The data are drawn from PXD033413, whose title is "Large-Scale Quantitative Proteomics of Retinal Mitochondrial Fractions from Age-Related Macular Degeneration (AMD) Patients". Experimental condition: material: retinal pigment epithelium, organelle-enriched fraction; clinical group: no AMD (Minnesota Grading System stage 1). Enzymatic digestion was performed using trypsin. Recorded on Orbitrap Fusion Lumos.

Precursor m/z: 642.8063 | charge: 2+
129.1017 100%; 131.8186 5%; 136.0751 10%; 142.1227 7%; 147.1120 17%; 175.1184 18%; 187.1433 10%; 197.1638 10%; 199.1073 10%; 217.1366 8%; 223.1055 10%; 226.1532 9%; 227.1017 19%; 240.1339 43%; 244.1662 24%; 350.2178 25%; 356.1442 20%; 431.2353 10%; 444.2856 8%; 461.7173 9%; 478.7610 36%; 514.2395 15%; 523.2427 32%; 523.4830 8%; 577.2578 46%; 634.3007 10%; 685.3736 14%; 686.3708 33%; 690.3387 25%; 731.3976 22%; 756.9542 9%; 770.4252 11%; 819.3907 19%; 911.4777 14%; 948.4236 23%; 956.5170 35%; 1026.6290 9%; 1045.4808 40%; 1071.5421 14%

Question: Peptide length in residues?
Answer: Its length is 11 residues.

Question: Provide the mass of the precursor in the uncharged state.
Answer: It is 1283.598 Da, since (m/z − 1.00728) × 2 gives that value.

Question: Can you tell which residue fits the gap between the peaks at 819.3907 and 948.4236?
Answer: Observed difference: 129.0329. Matching residue: glutamate (E). Residue mass: 129.0426.

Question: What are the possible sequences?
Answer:
1. [-17.0265]-QKPEEIGEESR [0.99]

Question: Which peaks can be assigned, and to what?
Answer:
y1 175.1184
y5 577.2578
y6 690.3387
y7 819.3907
y8 948.4236
y9 1045.4808
y9++ 523.2427
b2 240.1339
y9-H2O++ 514.2395
b2-NH3 223.1055
p-NH3++ 634.3007
int PEE 356.1442

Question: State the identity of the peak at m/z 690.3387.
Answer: m/z 690.3387, ion y6, the last 6 residues (IGEESR), charge 1+.

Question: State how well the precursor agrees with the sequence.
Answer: Calculated m/z: 642.8070; error: -1.0 ppm.

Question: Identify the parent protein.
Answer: Golgin subfamily B member 1 (GOLGB1, Q14789), residues 1466 to 1476.

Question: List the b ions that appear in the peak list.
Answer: b2.